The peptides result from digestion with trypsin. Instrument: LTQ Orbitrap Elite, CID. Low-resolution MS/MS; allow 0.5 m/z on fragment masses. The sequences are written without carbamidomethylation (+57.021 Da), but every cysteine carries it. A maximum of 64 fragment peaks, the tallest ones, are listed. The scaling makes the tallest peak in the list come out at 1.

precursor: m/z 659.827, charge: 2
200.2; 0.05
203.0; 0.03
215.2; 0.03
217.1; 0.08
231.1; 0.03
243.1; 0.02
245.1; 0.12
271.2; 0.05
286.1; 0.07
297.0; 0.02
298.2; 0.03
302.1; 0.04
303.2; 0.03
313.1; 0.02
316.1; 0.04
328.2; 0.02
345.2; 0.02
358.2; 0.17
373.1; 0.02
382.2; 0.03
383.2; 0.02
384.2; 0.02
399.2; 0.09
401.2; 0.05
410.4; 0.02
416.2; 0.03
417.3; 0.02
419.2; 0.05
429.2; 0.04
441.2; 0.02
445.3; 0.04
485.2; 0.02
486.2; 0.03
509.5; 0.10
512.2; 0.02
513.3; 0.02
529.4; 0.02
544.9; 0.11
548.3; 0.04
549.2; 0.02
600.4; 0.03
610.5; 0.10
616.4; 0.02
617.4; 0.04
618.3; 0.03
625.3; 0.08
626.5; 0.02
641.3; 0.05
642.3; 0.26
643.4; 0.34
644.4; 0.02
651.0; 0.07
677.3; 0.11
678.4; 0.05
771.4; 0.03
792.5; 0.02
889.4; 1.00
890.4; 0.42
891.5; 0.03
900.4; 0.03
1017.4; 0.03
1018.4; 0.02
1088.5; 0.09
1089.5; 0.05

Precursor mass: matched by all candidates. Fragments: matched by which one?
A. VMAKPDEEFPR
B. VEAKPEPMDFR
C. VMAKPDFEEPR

A - VMAKPDEEFPR. Matches (b and y ions) = 16 for A, 2 for B and 13 for C.

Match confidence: very strong, 99%
Fragment ions:
  419.2 y3
  548.3 y4
  677.3 y5
  792.5 y6
  889.4 y7
  445.3 y7++
  1017.4 y8
  509.5 y8++
  1088.5 y9
  544.9 y9++
  610.5 y10++
  231.1 b2
  302.1 b3
  642.3 b6
  771.4 b7
  900.4 b8
  401.2 y3-H2O
  625.3 b6-NH3
  203.0 a2
  626.5 b6-NH3 M+1
  678.4 y5 M+1
  890.4 y7 M+1
  1018.4 y8 M+1
  1089.5 y9 M+1